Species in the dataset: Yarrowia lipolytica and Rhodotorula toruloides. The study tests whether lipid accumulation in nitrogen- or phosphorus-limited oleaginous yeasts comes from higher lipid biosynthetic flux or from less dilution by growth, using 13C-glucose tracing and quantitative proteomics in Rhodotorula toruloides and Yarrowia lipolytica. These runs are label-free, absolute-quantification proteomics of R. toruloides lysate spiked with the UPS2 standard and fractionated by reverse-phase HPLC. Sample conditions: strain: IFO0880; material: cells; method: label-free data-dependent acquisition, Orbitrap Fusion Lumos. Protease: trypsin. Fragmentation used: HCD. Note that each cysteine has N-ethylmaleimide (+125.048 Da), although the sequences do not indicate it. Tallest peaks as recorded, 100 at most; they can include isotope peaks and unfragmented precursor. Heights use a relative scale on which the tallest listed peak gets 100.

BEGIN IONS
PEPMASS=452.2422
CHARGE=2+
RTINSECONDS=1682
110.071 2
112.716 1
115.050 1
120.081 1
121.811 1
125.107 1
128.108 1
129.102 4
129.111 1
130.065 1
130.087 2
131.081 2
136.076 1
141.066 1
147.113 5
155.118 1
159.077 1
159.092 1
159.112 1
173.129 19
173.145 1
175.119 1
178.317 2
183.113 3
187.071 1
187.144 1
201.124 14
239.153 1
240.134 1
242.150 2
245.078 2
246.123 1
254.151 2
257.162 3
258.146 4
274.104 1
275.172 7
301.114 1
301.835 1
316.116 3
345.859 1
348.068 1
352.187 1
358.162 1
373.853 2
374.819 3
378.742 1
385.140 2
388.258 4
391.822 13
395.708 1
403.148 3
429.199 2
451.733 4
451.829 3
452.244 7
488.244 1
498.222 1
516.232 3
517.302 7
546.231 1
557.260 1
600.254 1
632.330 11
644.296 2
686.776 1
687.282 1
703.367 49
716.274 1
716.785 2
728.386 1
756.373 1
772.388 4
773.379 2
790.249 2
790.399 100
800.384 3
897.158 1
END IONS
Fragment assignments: y7+ = 790.399 | y6+ = 703.367 | a2+ = 173.129 | b2+ = 201.124 | y5+ = 632.330 | y4+ = 517.302 | y2+ = 275.172 | p++ = 452.244 | y1+ = 147.113 | y7-H2O+ = 772.388 | y3+ = 388.258 | y2-NH3+ = 258.146 | y1-H2O+ = 129.102 | b2-H2O+ = 183.113 | y2-H2O+ = 257.162 | int SADE = 403.148 | b5+ = 516.232 | int ADE = 316.116 | b3-H2O+ = 254.151 | int ADEL = 429.199 | y1-NH3+ = 130.087 | y7-NH3+ = 773.379 | int DE = 245.078 | int SA-CO = 131.081 | int LQ = 242.150 | int SA = 159.077 | b5-H2O+ = 498.222 | int DEL = 358.162 | int AD = 187.071 | y6++ = 352.187 | int SAD = 274.104 | int SA-H2O = 141.066
Proposed peptide: ISADELQK, very high, 99%
Formula: C38H66N10O15
Monoisotopic mass: 902.4709 Da
Explained intensity: 80%
Bonds covered: 7 of 7
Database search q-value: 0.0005
Precursor neutral mass: 902.470 Da